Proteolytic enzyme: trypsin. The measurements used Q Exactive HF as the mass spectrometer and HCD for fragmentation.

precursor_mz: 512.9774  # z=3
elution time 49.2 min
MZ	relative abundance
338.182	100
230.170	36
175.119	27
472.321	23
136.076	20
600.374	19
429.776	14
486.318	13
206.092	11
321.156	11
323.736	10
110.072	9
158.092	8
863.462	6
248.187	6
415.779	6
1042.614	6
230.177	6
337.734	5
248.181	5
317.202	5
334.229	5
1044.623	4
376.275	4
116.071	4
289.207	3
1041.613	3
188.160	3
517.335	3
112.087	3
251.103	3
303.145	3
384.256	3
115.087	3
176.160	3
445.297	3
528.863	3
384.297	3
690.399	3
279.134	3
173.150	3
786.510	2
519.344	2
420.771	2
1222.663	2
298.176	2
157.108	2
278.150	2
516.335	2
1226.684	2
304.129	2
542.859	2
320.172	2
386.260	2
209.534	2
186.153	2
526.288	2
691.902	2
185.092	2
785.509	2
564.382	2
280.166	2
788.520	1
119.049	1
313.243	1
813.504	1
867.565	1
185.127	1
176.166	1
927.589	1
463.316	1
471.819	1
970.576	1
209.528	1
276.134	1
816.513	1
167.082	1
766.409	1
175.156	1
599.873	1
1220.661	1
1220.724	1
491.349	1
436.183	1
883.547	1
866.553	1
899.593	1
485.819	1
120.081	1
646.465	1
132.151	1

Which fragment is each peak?
175.119 y1 +R, 338.182 y2 +Y, 766.409 y6, 863.462 y7 +P, 1220.724 y8 +K[TMT6plex], 317.202 b1 +[TMT6plex]-S, 337.734 b2 2+ +K[TMT6plex], 386.260 b3 2+ +P, 429.776 b4 2+ +S, 486.318 b5 2+ +L, 542.859 b6 2+ +I, 600.374 b7 2+ +D, 157.108 y1-H2O, 158.092 y1-NH3, 320.172 y2-H2O, 321.156 y2-NH3, 436.183 y3-NH3, 420.771 b4-H2O 2+, 289.207 a1, 646.465 a2, 167.082 int PS-H2O, 185.092 int PS, 280.166 int PSL-H2O, 298.176 int PSL, 526.288 int PSLID, 112.087 immonium R-NH3, 136.076 immonium Y, 230.170 intact tag

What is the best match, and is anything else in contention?
[TMT6plex]-SK[TMT6plex]PSLIDYR, probability 99%

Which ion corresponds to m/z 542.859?
m/z 542.859 represents b6 2+, namely the first 6 residues (SKPSLI), charge 2+.

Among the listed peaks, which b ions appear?
b1, b2, b3, b4, b5, b6 and b7.

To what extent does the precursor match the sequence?
Theoretical m/z = 512.9765, thus error = +1.7 ppm.

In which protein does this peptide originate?
UDP-glucuronosyltransferase 2A3 (UGT2A3, Q6UWM9), residues 59 to 67.